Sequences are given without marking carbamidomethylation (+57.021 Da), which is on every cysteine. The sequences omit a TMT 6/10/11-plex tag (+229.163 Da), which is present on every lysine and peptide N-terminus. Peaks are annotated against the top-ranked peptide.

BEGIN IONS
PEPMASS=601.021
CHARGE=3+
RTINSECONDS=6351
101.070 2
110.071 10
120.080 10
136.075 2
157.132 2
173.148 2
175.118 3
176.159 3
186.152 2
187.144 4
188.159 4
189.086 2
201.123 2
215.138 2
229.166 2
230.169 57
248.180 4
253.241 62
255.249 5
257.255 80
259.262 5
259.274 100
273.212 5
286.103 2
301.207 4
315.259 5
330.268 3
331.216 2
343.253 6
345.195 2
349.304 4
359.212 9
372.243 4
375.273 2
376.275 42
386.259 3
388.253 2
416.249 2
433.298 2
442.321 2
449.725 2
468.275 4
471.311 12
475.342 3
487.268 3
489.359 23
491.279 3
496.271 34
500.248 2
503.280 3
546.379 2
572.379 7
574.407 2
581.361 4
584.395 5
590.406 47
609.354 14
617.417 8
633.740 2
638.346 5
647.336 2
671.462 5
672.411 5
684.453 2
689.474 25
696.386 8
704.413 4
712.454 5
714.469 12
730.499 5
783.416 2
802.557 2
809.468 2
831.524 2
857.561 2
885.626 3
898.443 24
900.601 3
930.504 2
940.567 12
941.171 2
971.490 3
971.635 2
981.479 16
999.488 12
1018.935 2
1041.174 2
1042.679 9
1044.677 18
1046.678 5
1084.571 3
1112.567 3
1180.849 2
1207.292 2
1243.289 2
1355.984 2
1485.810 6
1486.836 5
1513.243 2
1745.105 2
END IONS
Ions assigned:
m/z 376.275: y1
m/z 489.359: y2
m/z 590.406: y3
m/z 689.474: y4
m/z 802.557: y5
m/z 359.212: b1
m/z 496.271: b2
m/z 609.354: b3
m/z 696.386: b4
m/z 783.416: b5
m/z 898.443: b6
m/z 449.725: b6 2+
m/z 999.488: b7
m/z 500.248: b7 2+
m/z 1112.567: b8
m/z 671.462: y4-H2O
m/z 981.479: b7-H2O
m/z 331.216: a1
m/z 468.275: a2
m/z 581.361: a3
m/z 971.490: a7
m/z 110.071: imm H
m/z 230.169: whole tag
Candidate: EHLSSDTLVTIK
How sure: 99%
Next best: -
Elemental formula: C74[13C]8H139N17[15N]2O25 | Monoisotopic mass: 1800.0399 Da | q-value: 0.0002 | Organism: Mytilus galloprovincialis | Observed mass: 1800.041 Da | Residues whose order the peaks leave open: none

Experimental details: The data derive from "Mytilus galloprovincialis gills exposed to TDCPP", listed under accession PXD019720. The material is from Mytilus galloprovincialis. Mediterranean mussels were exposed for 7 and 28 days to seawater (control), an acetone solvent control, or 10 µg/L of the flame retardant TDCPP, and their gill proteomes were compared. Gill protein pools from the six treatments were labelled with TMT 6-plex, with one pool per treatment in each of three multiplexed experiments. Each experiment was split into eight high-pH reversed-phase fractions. Conditions of this sample: run type: fraction series; material: gills; mixed conditions: control, solvent control (acetone) and TDCPP 10 µg/L at 7 and 28 days; extract: high pH reversed-phase peptide fraction; fraction: fraction 7. The peptides result from digestion with trypsin. Note that the instrument was LTQ Orbitrap Elite.